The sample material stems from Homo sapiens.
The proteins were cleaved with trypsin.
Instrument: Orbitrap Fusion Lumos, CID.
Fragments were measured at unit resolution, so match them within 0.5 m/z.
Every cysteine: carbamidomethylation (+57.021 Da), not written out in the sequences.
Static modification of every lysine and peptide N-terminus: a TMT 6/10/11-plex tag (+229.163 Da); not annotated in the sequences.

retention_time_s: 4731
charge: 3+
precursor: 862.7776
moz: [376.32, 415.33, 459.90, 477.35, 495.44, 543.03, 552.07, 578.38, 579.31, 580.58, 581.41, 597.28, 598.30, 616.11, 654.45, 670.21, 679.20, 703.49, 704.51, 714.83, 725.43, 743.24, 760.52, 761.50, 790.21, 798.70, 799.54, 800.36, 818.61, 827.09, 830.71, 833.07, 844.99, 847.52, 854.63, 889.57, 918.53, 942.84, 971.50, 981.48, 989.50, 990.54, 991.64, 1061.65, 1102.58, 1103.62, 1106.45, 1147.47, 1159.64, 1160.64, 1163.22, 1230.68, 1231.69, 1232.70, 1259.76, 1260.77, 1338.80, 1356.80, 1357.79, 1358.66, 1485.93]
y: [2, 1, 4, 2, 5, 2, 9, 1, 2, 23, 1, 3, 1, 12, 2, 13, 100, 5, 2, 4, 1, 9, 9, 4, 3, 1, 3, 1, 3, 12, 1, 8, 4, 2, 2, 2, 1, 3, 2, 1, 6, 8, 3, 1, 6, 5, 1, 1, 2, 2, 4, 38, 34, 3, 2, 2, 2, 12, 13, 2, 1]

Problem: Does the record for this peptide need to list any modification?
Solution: No, none.

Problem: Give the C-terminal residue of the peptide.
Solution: K, that is, lysine.

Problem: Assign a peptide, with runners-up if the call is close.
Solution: EEETEAAIGAPPTATEGPETK [99%]

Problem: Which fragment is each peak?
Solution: y1 +K = 376.32, y4 +PET = 703.49, y5 +G = 760.52, y7 +TE = 990.54, y10 +PTA = 1259.76, y11 +P = 1356.80, y11 2+ = 679.20, y13 2+ +GA = 743.24, y14 2+ +I = 799.54, b6 2+ = 459.90, b7 +A = 989.50, b8 +I = 1102.58, b8 2+ = 552.07, b9 2+ +G = 580.58, b10 +A = 1230.68, b10 2+ = 616.11, y11-H2O 2+ = 670.21, y4 13C = 704.51, y5 13C = 761.50, y7 13C = 991.64, b10 13C = 1231.69, y10 13C = 1260.77, y11 13C = 1357.79